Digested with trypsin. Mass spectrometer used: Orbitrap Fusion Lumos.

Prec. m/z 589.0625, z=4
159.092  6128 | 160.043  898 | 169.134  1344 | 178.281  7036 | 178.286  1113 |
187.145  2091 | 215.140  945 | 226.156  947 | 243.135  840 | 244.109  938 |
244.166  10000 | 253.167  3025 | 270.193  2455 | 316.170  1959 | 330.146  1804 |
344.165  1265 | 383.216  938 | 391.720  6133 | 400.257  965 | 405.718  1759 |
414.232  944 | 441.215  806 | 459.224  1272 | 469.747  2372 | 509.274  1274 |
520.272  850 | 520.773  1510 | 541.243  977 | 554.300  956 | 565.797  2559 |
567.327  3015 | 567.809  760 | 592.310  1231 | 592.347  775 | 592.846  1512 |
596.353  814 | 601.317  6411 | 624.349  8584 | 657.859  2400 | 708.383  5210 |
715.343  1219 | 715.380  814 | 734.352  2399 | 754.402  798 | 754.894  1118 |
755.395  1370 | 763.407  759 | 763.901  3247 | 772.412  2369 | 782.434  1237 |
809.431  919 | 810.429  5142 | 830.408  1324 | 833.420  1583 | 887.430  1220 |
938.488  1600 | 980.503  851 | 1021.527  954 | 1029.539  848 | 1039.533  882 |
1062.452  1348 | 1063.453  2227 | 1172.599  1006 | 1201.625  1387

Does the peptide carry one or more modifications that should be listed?
No modifications to list.

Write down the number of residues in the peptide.
21 residues in total.

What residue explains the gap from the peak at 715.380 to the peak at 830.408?
Observed 115.028, residue mass 115.027, matched to aspartate (D).

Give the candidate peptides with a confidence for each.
{"LRPAEGWQTIATAKDWEGVPK": "very strong"}

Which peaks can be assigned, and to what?
159.092 W immonium, 187.145 TI-CO internal, 215.140 TI internal, 226.156 y2-H2O, 244.109 GW internal, 244.166 y2, 253.167 b2-NH3, 270.193 b2, 400.257 y4, 405.718 b7++, 469.747 b8++, 520.272 b9++, 541.243 PAEGW internal, 565.797 y10++, 567.327 b5, 567.809 b10-H2O++, 592.310 y11-H2O++, 596.353 a6, 601.317 y11++, 624.349 b6, 657.859 y12++, 708.383 y13++, 715.380 y6, 763.407 y14-H2O++, 763.901 y14-NH3++, 772.412 y14++, 782.434 a7, 810.429 b7, 830.408 y7, 938.488 b8, 1021.527 b9-H2O, 1029.539 y9, 1039.533 b9, 1201.625 y11

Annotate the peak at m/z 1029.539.
Assignment for m/z 1029.539: y9, i.e. the last 9 residues (AKDWEGVPK), charge 1+.

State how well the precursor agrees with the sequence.
We calculate m/z 589.0629, so the error is -0.7 ppm.

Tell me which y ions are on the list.
y2, y4, y6, y7, y9, y10, y11, y12, y13 and y14.

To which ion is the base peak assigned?
It is y2 at m/z 244.166: the last 2 residues (PK), charge 1+.